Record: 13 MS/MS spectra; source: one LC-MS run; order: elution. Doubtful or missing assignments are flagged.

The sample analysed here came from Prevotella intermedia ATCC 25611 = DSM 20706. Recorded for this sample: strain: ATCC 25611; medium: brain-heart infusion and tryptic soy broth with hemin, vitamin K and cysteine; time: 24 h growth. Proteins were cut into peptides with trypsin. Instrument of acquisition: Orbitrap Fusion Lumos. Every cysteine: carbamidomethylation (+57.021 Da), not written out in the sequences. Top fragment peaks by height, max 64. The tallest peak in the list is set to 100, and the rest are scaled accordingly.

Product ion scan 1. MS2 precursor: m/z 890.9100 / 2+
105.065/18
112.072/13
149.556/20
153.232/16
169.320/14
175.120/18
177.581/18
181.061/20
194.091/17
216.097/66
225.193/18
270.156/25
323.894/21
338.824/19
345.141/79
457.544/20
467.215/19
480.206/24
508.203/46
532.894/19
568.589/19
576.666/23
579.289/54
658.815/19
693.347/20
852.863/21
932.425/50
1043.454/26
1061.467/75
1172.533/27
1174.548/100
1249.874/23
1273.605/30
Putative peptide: SQEYVIETHDQYP(+15.99)R - 70%
Neutral mass: 1779.805 Da
Fragment matches: {"175.120": "y_1", "216.097": "b_2", "270.156": "y_2-H2O", "345.141": "b_3", "480.206": "a_4", "508.203": "b_4", "579.289": "y_4", "932.425": "y_7", "1043.454": "y_8-H2O", "1061.467": "y_8", "1174.548": "y_9", "1273.605": "y_10"}

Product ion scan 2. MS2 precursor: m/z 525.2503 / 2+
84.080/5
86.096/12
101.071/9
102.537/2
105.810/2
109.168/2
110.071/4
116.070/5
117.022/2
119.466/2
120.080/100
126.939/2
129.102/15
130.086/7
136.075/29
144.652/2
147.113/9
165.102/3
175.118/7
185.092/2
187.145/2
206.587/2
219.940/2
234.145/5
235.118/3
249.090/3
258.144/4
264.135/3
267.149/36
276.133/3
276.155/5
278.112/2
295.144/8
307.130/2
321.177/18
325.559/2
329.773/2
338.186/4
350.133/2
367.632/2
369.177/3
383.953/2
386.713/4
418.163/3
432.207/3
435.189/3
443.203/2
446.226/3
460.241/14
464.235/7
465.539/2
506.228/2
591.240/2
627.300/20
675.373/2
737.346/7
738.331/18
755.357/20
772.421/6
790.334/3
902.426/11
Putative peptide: FFQYE(+14.02)SSK - 90%
Monoisotopic mass: 1048.4866 Da
Cleavages seen: 7 of 7
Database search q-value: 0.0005
Neutral mass: 1048.486 Da
Residues whose order the peaks leave open: none
Fragment matches: {"84.080": "K-NH3 immonium", "101.071": "Q immonium", "120.080": "F immonium", "129.102": "y_1-H2O", "130.086": "y_1-NH3", "136.075": "Y immonium", "147.113": "y_1", "234.145": "y_2", "267.149": "a_2", "276.133": "int(FQ)", "295.144": "b_2", "307.130": "int(YE(+14.02))", "321.177": "y_3", "369.177": "y_6-H2O^2+", "435.189": "int(QYE(+14.02))", "443.203": "y_7-NH3^2+", "446.226": "y_4-H2O", "464.235": "y_4", "627.300": "y_5", "737.346": "y_6-H2O", "738.331": "y_6-NH3", "755.357": "y_6", "902.426": "y_7"}

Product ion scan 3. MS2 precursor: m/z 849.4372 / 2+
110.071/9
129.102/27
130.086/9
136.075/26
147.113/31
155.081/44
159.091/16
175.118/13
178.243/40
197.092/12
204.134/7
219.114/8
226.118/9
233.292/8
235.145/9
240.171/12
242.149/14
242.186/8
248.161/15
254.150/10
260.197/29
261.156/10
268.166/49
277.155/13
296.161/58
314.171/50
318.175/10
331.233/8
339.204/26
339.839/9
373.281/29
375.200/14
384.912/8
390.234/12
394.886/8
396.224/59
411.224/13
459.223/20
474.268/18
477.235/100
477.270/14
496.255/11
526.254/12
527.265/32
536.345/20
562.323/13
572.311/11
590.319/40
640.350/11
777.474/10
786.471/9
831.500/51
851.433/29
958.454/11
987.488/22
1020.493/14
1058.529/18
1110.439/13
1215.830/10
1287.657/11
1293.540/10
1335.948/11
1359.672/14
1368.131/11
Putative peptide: (+26.02)-AGIAGMIAHPQVDYTK - 90%
Monoisotopic mass: 1696.8607 Da
Cleavages seen: 11 of 15
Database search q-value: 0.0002
Neutral mass: 1696.860 Da
Residues whose order the peaks leave open: A1-G2, H9-V12
Fragment matches: {"110.071": "H immonium", "129.102": "y_1-H2O", "130.086": "y_1-NH3", "136.075": "Y immonium", "147.113": "y_1", "155.081": "b_2", "240.171": "a_3", "242.149": "int(GIA)", "248.161": "y_2", "268.166": "b_3", "339.204": "b_4", "396.224": "b_5", "411.224": "y_3", "526.254": "y_4", "527.265": "b_6", "640.350": "b_7", "987.488": "y_8", "1058.529": "y_9", "1287.657": "b_13", "1359.672": "y_12"}

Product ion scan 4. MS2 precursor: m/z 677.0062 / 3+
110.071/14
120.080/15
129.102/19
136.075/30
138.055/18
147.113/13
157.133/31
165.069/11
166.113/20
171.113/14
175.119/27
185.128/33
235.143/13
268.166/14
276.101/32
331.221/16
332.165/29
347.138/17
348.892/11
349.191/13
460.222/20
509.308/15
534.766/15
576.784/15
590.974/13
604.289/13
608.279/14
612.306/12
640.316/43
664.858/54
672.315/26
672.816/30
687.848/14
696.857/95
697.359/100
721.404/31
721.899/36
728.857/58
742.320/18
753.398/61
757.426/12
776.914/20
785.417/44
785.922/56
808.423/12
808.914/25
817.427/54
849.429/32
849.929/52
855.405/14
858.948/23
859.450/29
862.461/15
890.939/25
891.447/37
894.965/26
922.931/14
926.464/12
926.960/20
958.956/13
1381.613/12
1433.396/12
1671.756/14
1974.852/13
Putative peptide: LAM(+15.99)QIIQM(+31.99)AGMYLGERR - 65%; else LAM(+15.99)QIIQMAGM(+31.99)YLGERR - 25%
Too few site-determining ions to place the modification firmly.
Neutral mass: 2027.997 Da
Fragment matches (first sequence): {"136.075": "Y immonium", "157.133": "a_2", "166.113": "y_2^2+", "175.119": "y_1", "185.128": "b_2", "268.166": "b_3-CH4SO", "331.221": "y_2", "332.165": "b_3", "347.138": "int(AM(+15.99)Q)", "460.222": "b_4", "509.308": "b_5-CH4SO", "608.279": "y_10^2+", "672.315": "y_11^2+", "672.816": "y_11^2+ iso1", "728.857": "y_12^2+", "849.429": "y_14^2+", "849.929": "y_14^2+ iso1", "890.939": "y_15-CH4SO^2+", "891.447": "y_15-CH4SO^2+ iso1", "922.931": "y_15^2+", "1381.613": "b_12-H2O"}

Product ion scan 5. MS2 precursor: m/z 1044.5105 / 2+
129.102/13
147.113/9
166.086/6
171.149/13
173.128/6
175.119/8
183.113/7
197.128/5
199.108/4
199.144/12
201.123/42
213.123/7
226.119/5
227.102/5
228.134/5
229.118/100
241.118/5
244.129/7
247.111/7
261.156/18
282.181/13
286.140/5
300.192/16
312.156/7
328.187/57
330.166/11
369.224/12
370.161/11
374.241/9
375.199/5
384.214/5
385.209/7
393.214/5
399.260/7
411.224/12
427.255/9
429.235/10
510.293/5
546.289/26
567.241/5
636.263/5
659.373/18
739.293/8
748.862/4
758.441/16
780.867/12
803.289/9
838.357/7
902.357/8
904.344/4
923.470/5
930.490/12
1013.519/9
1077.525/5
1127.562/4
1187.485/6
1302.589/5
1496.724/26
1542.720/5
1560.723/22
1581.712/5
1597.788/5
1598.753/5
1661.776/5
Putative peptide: VEVVTPE(+14.02)ENM(+15.99)GDVIGDLNK - 55%; else VEVVTPEE(+14.02)NM(+15.99)GDVIGDLNK - 30%
Too few site-determining ions to place the modification firmly.
Neutral mass: 2087.006 Da
Fragment matches (first sequence): {"129.102": "y_1-H2O", "147.113": "y_1", "171.149": "int(VV-CO)", "199.108": "int(TP)", "199.144": "int(VV)", "201.123": "a_2", "213.123": "int(PE(+14.02)-CO)", "228.134": "int(LN)", "229.118": "b_2", "241.118": "int(PE(+14.02))", "244.129": "y_2-NH3", "261.156": "y_2", "286.140": "int(IGD)", "300.192": "a_3", "328.187": "b_3", "370.161": "int(PE(+14.02)E)", "374.241": "y_3", "385.209": "int(GDVI)", "399.260": "a_4", "427.255": "b_4", "429.235": "int(EVVT)", "510.293": "b_5-H2O", "546.289": "y_5", "659.373": "y_6", "748.862": "y_14-CH4SO^2+", "758.441": "y_7", "780.867": "y_14^2+", "930.490": "y_9", "1077.525": "y_10", "1302.589": "y_12-H2O", "1496.724": "y_14-CH4SO", "1560.723": "y_14", "1661.776": "y_15"}

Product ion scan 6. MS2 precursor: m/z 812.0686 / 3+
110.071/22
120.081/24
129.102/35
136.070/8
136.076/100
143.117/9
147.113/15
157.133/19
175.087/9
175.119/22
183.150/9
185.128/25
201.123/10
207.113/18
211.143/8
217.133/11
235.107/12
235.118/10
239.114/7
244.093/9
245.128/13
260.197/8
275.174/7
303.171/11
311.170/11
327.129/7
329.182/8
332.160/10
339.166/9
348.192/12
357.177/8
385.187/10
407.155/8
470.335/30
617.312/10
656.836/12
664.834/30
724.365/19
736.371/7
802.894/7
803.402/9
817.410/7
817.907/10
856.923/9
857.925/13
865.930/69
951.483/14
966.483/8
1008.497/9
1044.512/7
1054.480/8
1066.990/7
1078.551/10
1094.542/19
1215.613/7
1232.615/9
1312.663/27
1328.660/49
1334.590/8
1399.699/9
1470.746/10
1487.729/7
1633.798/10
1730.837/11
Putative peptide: LAYADGLPFSAPHQELTSTP(+15.99)FR - 70%
Neutral mass: 2433.184 Da
Fragment matches: {"110.071": "H immonium", "120.081": "F immonium", "136.076": "Y immonium", "157.133": "a_2", "175.119": "y_1", "183.150": "int(LP-CO)", "185.128": "b_2", "207.113": "int(AY-CO)", "211.143": "int(LP)", "217.133": "int(PF-CO)", "235.107": "int(AY)", "235.118": "int(PH)", "244.093": "int(ADG)", "245.128": "int(PF)", "332.160": "int(PFS)", "348.192": "b_3", "357.177": "int(ADGL)", "407.155": "int(YADG)", "664.834": "y_11^2+", "724.365": "y_6", "817.410": "y_14^2+", "817.907": "y_14^2+ iso1", "856.923": "y_15-H2O^2+", "865.930": "y_15^2+", "966.483": "y_8", "1008.497": "y_18^2+", "1094.542": "y_9", "1328.660": "y_11", "1399.699": "y_12", "1633.798": "y_14", "1730.837": "y_15"}

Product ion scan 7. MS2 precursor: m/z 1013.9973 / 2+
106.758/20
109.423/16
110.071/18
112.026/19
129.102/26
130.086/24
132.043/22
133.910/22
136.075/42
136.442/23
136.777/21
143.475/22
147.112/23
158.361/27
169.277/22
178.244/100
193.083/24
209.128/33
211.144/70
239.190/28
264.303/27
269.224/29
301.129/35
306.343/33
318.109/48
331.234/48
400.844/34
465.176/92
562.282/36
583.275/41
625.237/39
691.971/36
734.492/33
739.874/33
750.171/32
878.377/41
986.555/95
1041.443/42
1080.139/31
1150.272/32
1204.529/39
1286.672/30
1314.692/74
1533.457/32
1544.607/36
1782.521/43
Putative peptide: DW(+15.99)FLYHYPSATAVELAK - 40%
Neutral mass: 2025.980 Da
Fragment matches: {"110.071": "H immonium", "129.102": "y_1-H2O", "130.086": "y_1-NH3", "136.075": "Y immonium", "147.112": "y_1", "318.109": "b_2", "331.234": "y_3", "465.176": "b_3", "878.377": "b_6", "986.555": "y_10", "1041.443": "b_7", "1286.672": "y_12"}

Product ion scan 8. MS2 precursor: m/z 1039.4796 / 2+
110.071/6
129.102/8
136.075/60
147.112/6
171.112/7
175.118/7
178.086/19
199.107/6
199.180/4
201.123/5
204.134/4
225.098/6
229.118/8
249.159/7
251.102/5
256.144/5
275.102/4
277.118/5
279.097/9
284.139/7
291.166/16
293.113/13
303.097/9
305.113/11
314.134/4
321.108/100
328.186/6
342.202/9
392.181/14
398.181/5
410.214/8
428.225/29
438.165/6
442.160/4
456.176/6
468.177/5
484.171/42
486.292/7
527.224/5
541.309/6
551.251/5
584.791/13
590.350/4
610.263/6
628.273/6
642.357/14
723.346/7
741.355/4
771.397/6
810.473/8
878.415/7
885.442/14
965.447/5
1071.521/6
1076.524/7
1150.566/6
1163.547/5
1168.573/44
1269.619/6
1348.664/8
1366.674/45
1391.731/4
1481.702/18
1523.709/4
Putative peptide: (+42.01)-YDYIDPTPWNETIHSGK - 90%
Monoisotopic mass: 2076.9429 Da
Cleavages seen: 15 of 16
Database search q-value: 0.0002
Neutral mass: 2076.945 Da
Residues whose order the peaks leave open: Y1-D2
Fragment matches: {"110.071": "H immonium", "129.102": "y_1-H2O", "136.075": "Y immonium", "147.112": "y_1", "171.112": "int(PT-CO)", "178.086": "a_1", "199.107": "int(PT)", "201.123": "int(ID-CO)", "204.134": "y_2", "225.098": "int(HS)", "229.118": "int(ID)", "251.102": "int(DY-CO)", "256.144": "int(PW-CO)", "279.097": "int(DY)", "284.139": "int(PW)", "291.166": "y_3", "293.113": "a_2", "303.097": "b_2-H2O", "314.134": "int(DPT)", "321.108": "b_2", "392.181": "int(DYI)", "398.181": "int(PWN)", "410.214": "y_4-H2O", "428.225": "y_4", "456.176": "a_3", "484.171": "b_3", "527.224": "int(PWNE)", "541.309": "y_5", "584.791": "y_10^2+", "628.273": "int(PWNET)", "642.357": "y_6", "741.355": "y_13^2+", "771.397": "y_7", "885.442": "y_8", "1071.521": "y_9", "1150.566": "y_10-H2O", "1168.573": "y_10", "1269.619": "y_11", "1348.664": "y_12-H2O", "1366.674": "y_12", "1481.702": "y_13"}

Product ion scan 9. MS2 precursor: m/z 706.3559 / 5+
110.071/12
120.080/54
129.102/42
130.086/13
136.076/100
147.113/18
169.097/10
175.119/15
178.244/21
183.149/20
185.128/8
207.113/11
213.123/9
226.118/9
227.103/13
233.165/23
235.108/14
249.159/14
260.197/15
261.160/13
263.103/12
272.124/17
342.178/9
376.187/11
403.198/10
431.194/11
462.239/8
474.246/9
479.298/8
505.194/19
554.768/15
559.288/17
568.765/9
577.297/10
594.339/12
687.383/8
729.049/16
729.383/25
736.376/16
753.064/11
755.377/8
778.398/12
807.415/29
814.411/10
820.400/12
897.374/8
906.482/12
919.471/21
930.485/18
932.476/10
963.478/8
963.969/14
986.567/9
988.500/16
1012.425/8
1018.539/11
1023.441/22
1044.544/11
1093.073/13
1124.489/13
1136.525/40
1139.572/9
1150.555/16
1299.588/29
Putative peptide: YAATTPEYDFIAPIDGFGHKLW(+15.99)VVSDDKDIK - 35%
Neutral mass: 3526.743 Da
Fragment matches: {"110.071": "H immonium", "120.080": "F immonium", "129.102": "y_1-H2O", "130.086": "y_1-NH3", "136.076": "Y immonium", "147.113": "y_1", "207.113": "a_2", "235.108": "b_2", "260.197": "y_2", "376.187": "int(DFI)", "505.194": "int(PEYD)", "729.049": "y_19^3+", "729.383": "y_19^3+ iso1", "820.400": "y_7", "919.471": "y_8", "930.485": "y_16^2+", "1012.425": "b_9", "1018.539": "y_9", "1044.544": "y_18^2+", "1093.073": "y_19^2+"}

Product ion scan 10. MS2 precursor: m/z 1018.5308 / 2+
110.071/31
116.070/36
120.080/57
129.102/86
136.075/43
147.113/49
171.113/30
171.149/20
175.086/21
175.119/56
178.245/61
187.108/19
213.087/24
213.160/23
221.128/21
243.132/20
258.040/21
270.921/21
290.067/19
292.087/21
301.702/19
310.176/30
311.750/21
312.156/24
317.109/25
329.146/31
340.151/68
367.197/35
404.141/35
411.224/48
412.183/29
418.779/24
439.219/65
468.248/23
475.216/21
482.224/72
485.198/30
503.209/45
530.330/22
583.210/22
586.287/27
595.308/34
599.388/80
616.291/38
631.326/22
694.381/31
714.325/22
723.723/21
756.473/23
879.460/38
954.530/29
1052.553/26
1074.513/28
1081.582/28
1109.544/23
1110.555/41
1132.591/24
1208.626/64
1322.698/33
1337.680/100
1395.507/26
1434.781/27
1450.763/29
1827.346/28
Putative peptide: VSSNDVLIVSE(+14.02)GQVIGDYK - 90%
Monoisotopic mass: 2035.0474 Da
Cleavages seen: 10 of 18
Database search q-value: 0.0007
Neutral mass: 2035.047 Da
Residues whose order the peaks leave open: V1-S2, S3-D5, L7-V9, S10-E11, G12-Q13, G16-D17
Fragment matches: {"129.102": "y_1-H2O", "136.075": "Y immonium", "147.113": "y_1", "187.108": "b_2", "310.176": "y_2", "317.109": "int(SND)", "329.146": "int(NDV)", "404.141": "int(SSND)", "475.216": "a_5", "482.224": "y_4", "485.198": "b_5-H2O", "503.209": "b_5", "595.308": "y_5", "694.381": "y_6", "879.460": "y_8", "1109.544": "y_10", "1434.781": "y_13"}

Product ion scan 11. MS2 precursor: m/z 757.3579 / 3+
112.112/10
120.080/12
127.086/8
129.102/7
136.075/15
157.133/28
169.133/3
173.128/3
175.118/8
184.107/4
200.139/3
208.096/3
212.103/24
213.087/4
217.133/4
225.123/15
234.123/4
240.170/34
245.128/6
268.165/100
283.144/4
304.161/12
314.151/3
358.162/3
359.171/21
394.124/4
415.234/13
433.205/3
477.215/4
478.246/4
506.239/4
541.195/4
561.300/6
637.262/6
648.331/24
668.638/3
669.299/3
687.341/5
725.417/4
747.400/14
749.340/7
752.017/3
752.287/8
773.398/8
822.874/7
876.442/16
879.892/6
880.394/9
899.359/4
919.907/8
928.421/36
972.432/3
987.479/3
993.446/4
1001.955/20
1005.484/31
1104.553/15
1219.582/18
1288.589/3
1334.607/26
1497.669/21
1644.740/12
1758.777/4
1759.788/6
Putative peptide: (+26.02)-IQFPNFYDDVEEVSKEER - 85%
Monoisotopic mass: 2269.0539 Da
Cleavages seen: 16 of 17
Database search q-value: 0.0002
Neutral mass: 2269.052 Da
Residues whose order the peaks leave open: I1-Q2
Fragment matches: {"112.112": "a_1", "120.080": "F immonium", "136.075": "Y immonium", "175.118": "y_1", "184.107": "int(PN-CO)", "212.103": "int(PN)", "217.133": "int(FP-CO)", "240.170": "a_2", "245.128": "int(FP)", "268.165": "b_2", "304.161": "y_2", "358.162": "int(VEE)", "359.171": "int(FPN)", "394.124": "int(YDD)", "415.234": "b_3", "433.205": "y_3", "506.239": "int(FPNF)", "541.195": "int(FYDD)", "561.300": "y_4", "637.262": "int(PNFYD)", "648.331": "y_5", "747.400": "y_6", "749.340": "y_12^2+", "752.287": "int(PNFYDD)", "773.398": "b_6", "822.874": "y_13^2+", "876.442": "y_7", "879.892": "y_14^2+", "880.394": "y_14^2+ iso1", "919.907": "y_15-NH3^2+", "928.421": "y_15^2+", "987.479": "y_8-H2O", "993.446": "y_16-NH3^2+", "1001.955": "y_16^2+", "1005.484": "y_8", "1104.553": "y_9", "1219.582": "y_10", "1334.607": "y_11", "1497.669": "y_12", "1644.740": "y_13", "1758.777": "y_14", "1759.788": "y_14 iso1"}

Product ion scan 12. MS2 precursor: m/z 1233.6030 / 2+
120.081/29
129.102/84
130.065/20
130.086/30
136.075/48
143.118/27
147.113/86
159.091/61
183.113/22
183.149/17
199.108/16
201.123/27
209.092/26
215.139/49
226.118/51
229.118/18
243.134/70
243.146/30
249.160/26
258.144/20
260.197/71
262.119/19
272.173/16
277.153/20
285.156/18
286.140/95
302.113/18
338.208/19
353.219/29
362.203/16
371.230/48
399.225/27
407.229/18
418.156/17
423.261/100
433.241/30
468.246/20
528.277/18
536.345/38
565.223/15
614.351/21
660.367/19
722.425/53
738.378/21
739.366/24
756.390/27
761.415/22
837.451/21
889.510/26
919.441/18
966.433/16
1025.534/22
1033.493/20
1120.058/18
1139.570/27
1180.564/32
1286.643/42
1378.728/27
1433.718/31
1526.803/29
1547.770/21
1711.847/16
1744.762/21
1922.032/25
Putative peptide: LN(+0.98)GINKDYNFFNSTDWLYLK - 95%
Monoisotopic mass: 2465.1903 Da
Cleavages seen: 14 of 19
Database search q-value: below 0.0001
Neutral mass: 2465.191 Da
Residues whose order the peaks leave open: L1-N2, N5-D7, Y8-N9, S13-T14
Fragment matches: {"120.081": "F immonium", "129.102": "y_1-H2O", "130.086": "y_1-NH3", "136.075": "Y immonium", "147.113": "y_1", "159.091": "W immonium", "201.123": "a_2", "229.118": "b_2", "243.146": "int(NK)", "249.160": "int(LY-CO)", "258.144": "a_3", "260.197": "y_2", "262.119": "int(NF)", "277.153": "int(LY)", "285.156": "int(GIN)", "286.140": "b_3", "302.113": "int(DW)", "371.230": "a_4", "399.225": "b_4", "418.156": "int(NSTD)", "423.261": "y_3", "536.345": "y_4", "722.425": "y_5", "738.378": "b_7-H2O", "739.366": "b_7-NH3", "756.390": "b_7", "837.451": "y_6", "1025.534": "y_8", "1033.493": "b_9", "1139.570": "y_9", "1180.564": "b_10", "1286.643": "y_10", "1433.718": "y_11"}

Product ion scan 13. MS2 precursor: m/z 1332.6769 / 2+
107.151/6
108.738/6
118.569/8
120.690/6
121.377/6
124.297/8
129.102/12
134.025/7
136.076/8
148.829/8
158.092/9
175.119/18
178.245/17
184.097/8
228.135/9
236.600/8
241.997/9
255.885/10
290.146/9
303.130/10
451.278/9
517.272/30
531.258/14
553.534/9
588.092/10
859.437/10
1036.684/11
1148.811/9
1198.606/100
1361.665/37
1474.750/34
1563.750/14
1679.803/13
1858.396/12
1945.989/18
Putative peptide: no confident match
Neutral mass: 2663.339 Da